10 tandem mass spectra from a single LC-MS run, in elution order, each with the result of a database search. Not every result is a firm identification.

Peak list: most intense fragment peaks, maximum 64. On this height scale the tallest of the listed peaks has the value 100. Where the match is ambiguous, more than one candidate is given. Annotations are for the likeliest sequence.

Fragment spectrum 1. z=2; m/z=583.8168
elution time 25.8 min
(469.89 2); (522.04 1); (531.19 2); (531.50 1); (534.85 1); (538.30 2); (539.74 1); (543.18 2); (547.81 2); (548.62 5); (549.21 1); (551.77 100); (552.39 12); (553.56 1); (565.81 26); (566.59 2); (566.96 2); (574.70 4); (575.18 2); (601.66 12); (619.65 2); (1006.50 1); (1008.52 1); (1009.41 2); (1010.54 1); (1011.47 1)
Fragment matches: 574.70 [precursor-H2O(2+)]
Putative peptide: (tmtpro)-QQAAAAM(ox)R
Estimated confidence: tentative, 60%
Alternatives: none
Precursor neutral mass: 1165.619 Da

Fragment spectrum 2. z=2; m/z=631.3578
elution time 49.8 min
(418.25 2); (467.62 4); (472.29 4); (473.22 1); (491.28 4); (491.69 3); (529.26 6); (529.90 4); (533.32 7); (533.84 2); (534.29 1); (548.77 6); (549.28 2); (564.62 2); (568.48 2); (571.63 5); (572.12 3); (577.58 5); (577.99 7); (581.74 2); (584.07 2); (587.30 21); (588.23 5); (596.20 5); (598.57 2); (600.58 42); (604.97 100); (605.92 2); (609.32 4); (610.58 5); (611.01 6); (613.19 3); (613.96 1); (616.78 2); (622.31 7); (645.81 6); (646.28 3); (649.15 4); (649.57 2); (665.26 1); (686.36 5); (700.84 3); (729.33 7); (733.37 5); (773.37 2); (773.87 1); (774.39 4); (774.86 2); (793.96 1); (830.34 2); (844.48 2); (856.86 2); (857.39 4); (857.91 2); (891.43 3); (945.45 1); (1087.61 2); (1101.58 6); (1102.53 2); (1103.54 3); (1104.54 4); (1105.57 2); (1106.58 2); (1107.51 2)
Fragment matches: 587.30 [b3-NH3]; 729.33 [y7]; 533.32 [b2]; 529.26 [y5]; 588.23 [b3-NH3 isotope]; 733.37 [b4]; 472.29 [y4]; 891.43 [b6]; 1087.61 [b8]; 473.22 [y4 isotope]
Putative peptide: (tmtpro)-LDAEGTPVR
Estimated confidence: fairly confident, 90%
Alternatives: none
Molecular formula: C48[13C]7H93N13[15N]2O18; Explained intensity: 17%; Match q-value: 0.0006; Precursor neutral mass: 1260.701 Da

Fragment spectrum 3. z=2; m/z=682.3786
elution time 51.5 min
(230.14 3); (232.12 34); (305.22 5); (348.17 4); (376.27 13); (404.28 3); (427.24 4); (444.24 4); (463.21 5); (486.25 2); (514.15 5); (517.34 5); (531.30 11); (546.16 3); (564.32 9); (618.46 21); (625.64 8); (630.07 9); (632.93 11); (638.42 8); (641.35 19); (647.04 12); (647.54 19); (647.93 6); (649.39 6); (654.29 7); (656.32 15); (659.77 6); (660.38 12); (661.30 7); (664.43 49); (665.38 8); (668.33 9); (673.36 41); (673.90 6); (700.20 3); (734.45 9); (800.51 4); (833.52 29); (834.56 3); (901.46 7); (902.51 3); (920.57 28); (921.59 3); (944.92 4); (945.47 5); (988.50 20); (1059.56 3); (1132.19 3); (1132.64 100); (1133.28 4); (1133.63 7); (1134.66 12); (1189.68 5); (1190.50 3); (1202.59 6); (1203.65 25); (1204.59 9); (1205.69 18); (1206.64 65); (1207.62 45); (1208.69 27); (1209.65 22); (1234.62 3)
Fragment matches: 1132.64 [b9]; 673.36 [precursor-H2O(2+)]; 232.12 [y2]; 833.52 [b6]; 920.57 [b7]; 988.50 [y10]; 376.27 [b1]; 660.38 [b4-NH3]; 531.30 [y5]; 734.45 [b5]; 564.32 [b3]; 901.46 [y9]; 661.30 [b4-NH3 isotope]; 649.39 [a4]; 1189.68 [b10]; 463.21 [b2]; 514.15 [y5-NH3]; 348.17 [a1]; 427.24 [y4-NH3]; 444.24 [y4]; 800.51 [y8]; 834.56 [b6 isotope]; 1190.50 [b10 isotope]; 921.59 [b7 isotope]
Putative peptide: (tmtpro)-ASTLGVSPDGR
Estimated confidence: confident, 99%
Alternatives: none
Molecular formula: C51[13C]7H99N15[15N]2O20; Explained intensity: 42%; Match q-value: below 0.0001; Precursor neutral mass: 1362.743 Da

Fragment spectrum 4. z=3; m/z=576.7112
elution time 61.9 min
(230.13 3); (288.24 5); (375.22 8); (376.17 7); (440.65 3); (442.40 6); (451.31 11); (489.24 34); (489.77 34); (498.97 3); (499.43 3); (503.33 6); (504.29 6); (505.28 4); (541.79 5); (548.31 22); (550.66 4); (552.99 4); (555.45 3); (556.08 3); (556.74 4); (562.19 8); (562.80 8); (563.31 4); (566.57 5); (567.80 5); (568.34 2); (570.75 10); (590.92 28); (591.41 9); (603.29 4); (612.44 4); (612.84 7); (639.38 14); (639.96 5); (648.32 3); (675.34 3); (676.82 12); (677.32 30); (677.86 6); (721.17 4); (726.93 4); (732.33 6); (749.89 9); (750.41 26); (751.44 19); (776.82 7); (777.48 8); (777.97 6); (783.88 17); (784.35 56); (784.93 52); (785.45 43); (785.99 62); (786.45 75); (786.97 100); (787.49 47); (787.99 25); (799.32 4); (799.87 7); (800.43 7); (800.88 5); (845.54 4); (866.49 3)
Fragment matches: 677.32 [y7(2+)]; 590.92 [y5(2+)]; 548.31 [b3]; 639.38 [b7(2+) or y6-H2O(2+)]; 451.31 [y1]; 570.75 [precursor-H2O(3+)]; 732.33 [b5]; 845.54 [b6]; 555.45 [y4(2+)]
Putative peptide: (tmtpro)-AGDALLK(tmtpro)K(tmtpro)
Estimated confidence: fairly confident, 90%
Alternatives: none
Molecular formula: C60[13C]21H141N13[15N]6O20; Explained intensity: 14%; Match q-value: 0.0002; Precursor neutral mass: 1727.112 Da

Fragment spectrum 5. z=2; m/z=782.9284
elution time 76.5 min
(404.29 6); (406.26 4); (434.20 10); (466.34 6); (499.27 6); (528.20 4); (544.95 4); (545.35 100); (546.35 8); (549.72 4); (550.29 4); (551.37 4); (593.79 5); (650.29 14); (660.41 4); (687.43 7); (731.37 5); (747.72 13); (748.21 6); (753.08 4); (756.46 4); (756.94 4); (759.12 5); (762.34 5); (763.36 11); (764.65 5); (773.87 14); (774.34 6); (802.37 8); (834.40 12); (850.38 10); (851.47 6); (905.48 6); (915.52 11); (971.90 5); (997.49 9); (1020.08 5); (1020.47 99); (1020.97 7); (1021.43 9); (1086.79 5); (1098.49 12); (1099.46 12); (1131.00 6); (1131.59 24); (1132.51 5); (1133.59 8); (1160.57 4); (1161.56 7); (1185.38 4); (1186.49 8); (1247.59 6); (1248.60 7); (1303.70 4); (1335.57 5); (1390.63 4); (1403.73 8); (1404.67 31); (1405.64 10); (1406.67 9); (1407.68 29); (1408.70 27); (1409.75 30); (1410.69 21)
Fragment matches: 545.35 [y5]; 1020.47 [b7]; 1131.59 [y11]; 773.87 [precursor-H2O(2+)]; 650.29 [b3]; 834.40 [b5]; 763.36 [b4]; 915.52 [y9]; 434.20 [b1]; 802.37 [y8]; 546.35 [y5 isotope]; 1133.59 [b8]; 905.48 [b6]; 731.37 [y7]; 1132.51 [y11 isotope]; 660.41 [y6]; 1390.63 [b11]; 1303.70 [b10]; 406.26 [a1]; 528.20 [y5-NH3]
Putative peptide: (tmtpro)-ESELAADLGLSR
Estimated confidence: confident, 99%
Alternatives: none
Molecular formula: C60[13C]7H114N16[15N]2O24; Explained intensity: 48%; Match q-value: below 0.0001; Precursor neutral mass: 1563.842 Da

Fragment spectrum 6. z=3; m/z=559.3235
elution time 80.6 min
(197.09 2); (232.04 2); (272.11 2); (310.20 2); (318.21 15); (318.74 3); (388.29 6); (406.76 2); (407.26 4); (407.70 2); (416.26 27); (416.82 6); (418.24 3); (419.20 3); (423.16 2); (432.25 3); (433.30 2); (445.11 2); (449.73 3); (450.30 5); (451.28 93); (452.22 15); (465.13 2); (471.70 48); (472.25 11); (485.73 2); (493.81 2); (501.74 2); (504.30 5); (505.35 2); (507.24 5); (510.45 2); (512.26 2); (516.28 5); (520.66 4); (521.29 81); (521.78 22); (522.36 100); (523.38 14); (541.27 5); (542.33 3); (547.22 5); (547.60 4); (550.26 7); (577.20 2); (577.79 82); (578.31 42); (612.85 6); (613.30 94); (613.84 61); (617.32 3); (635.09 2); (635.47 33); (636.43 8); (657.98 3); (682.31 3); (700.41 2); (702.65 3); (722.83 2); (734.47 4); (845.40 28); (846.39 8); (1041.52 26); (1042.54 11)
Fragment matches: 522.36 [y2]; 451.28 [y1]; 577.79 [b7(2+)]; 521.29 [b6(2+)]; 471.70 [b5(2+)]; 635.47 [y3]; 845.40 [b4]; 416.26 [y5(2+)]; 1041.52 [b6]; 318.21 [y3(2+)]; 523.38 [y2 isotope]; 1042.54 [b6 isotope]; 846.39 [b4 isotope]; 636.43 [y3 isotope]; 612.85 [y8(2+)]; 504.30 [y2-H2O]; 734.47 [y4]; 682.31 [b3]; 512.26 [b6-H2O(2+)]
Putative peptide: (tmtpro)-FDDYPVLAK(tmtpro)
Estimated confidence: confident, 99%
Alternatives: none
Molecular formula: C67[13C]14H124N12[15N]4O21; Explained intensity: 62%; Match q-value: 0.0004; Precursor neutral mass: 1674.949 Da

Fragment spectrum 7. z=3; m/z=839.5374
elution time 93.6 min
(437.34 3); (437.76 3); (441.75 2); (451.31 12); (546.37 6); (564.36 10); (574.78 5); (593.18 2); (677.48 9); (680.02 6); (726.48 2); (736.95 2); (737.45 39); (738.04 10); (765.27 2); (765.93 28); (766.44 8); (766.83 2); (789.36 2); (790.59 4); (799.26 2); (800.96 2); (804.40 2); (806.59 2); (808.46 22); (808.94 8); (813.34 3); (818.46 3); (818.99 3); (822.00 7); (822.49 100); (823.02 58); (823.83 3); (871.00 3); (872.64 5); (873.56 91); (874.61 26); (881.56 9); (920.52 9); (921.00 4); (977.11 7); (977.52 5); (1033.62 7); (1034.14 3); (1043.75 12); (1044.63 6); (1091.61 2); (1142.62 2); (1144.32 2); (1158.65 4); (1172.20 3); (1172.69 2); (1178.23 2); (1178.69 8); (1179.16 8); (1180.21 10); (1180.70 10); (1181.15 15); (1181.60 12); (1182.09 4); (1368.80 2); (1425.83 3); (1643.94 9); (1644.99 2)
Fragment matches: 822.49 [b11(2+)]; 873.56 [y5]; 737.45 [b9(2+)]; 765.93 [b10(2+)]; 874.61 [y5 isotope]; 1043.75 [y7]; 451.31 [y1]; 564.36 [y2]; 677.48 [y3]; 920.52 [b13(2+)]; 881.56 [b3]; 1643.94 [b11]; 977.11 [b14(2+)]; 1033.62 [b15(2+)]; 680.02 [b8(2+)]; 1044.63 [y7 isotope]; 574.78 [b6(2+)]; 1158.65 [y8]; 1425.83 [y11]; 818.99 [y13(2+)]; 437.34 [y5(2+)]; 871.00 [b12(2+)]; 1644.99 [b11 isotope]; 1091.61 [b5]; 1368.80 [y10]
Putative peptide: (tmtpro)-SGK(tmtpro)PLGPLDGIPVLLK(tmtpro)
Estimated confidence: confident, 99%
Alternatives: none
Molecular formula: C99[13C]21H205N21[15N]6O29; Explained intensity: 62%; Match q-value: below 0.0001; Precursor neutral mass: 2515.590 Da

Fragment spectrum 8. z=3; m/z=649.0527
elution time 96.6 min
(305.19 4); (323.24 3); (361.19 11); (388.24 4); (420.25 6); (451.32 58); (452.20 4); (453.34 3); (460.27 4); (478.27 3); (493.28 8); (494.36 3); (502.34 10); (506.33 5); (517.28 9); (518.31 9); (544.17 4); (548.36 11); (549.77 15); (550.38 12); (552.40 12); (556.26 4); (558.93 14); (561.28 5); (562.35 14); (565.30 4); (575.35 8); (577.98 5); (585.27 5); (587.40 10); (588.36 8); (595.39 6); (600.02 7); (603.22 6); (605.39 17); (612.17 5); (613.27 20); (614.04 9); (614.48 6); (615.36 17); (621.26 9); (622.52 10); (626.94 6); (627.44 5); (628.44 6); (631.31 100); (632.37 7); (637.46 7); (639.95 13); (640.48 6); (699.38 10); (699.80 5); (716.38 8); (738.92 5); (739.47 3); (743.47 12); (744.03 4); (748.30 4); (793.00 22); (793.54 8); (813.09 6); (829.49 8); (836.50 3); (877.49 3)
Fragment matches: 793.00 [b13(2+)]; 615.36 [b9(2+)]; 558.93 [b8(2+)]; 743.47 [b12(2+)]; 361.19 [y3]; 699.38 [y7-NH3]; 517.28 [y5]; 829.49 [y8]; 716.38 [y7]; 460.27 [y4]
Putative peptide: (tmtpro)-EIAALNSLLAQGVSVR
Estimated confidence: fairly confident, 90%
Alternatives: none
Molecular formula: C79[13C]7H150N22[15N]2O26; Explained intensity: 18%; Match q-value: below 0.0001; Precursor neutral mass: 1944.136 Da

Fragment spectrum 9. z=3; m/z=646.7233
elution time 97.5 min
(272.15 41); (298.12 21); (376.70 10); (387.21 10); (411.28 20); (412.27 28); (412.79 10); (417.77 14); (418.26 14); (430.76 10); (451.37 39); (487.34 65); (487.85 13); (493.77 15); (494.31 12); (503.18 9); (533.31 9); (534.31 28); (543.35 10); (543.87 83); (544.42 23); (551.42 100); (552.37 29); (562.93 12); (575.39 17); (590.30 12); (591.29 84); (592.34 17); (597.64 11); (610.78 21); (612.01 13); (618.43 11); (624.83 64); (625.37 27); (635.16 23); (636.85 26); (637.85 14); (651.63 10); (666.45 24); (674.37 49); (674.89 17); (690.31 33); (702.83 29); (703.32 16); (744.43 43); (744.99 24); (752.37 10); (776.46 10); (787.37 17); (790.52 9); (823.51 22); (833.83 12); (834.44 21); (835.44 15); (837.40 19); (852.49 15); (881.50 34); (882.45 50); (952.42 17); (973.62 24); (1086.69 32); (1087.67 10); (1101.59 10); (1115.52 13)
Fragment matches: 543.87 [b7(2+)]; 487.34 [b6(2+)]; 744.43 [b10(2+)]; 451.37 [y1]; 1086.69 [b7]; 552.37 [y2]; 636.85 [b8(2+)]; 666.45 [y3]; 973.62 [b6]; 852.49 [y4]; 418.26 [b1]; 618.43 [b3]; 1087.67 [b7 isotope]; 430.76 [b5(2+)]
Putative peptide: (tmtpro)-IAEEIIIWNTK(tmtpro)
Estimated confidence: fairly confident, 90%
Alternatives: none
Molecular formula: C78[13C]14H150N16[15N]4O24; Explained intensity: 27%; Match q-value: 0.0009; Precursor neutral mass: 1937.148 Da

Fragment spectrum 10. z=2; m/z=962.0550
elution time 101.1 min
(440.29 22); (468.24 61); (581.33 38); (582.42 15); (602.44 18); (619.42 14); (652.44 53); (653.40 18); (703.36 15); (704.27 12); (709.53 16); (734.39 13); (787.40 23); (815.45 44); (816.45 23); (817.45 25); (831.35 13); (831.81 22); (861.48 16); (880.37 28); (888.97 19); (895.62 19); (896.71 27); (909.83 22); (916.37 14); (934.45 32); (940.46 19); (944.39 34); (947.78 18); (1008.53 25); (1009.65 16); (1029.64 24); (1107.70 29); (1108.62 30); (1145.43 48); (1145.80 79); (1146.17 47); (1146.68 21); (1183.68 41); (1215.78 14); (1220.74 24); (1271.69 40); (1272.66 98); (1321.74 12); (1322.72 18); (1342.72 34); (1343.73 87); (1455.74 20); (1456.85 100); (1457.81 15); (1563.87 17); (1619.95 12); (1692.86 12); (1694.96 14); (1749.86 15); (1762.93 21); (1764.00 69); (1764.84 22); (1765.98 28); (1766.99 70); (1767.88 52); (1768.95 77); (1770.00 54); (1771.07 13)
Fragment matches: 468.24 [b1]; 652.44 [b3]; 1271.69 [y12]; 581.33 [b2]; 1342.72 [y13]; 1107.70 [b8]; 1008.53 [b7]; 1220.74 [b9]; 816.45 [y7]; 440.29 [a1]; 1455.74 [y14]; 653.40 [b3 isotope]; 602.44 [y5]; 709.53 [b4]; 1009.65 [b7 isotope]; 582.42 [b2 isotope]; 703.36 [y6]; 1321.74 [b10]
Putative peptide: (tmtpro)-YLAGGELVLTGLAWR
Estimated confidence: confident, 99%
Alternatives: none
Molecular formula: C84[13C]7H144N20[15N]2O23; Explained intensity: 24%; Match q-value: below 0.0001; Precursor neutral mass: 1922.095 Da

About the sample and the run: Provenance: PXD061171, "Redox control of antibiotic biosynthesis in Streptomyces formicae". The sample is from Streptomyces formicae. The enzyme used for digestion was trypsin. Acquisition details: instrument Orbitrap Eclipse, fragmentation CID. Fragment masses are of low resolution, good to about 0.5 m/z.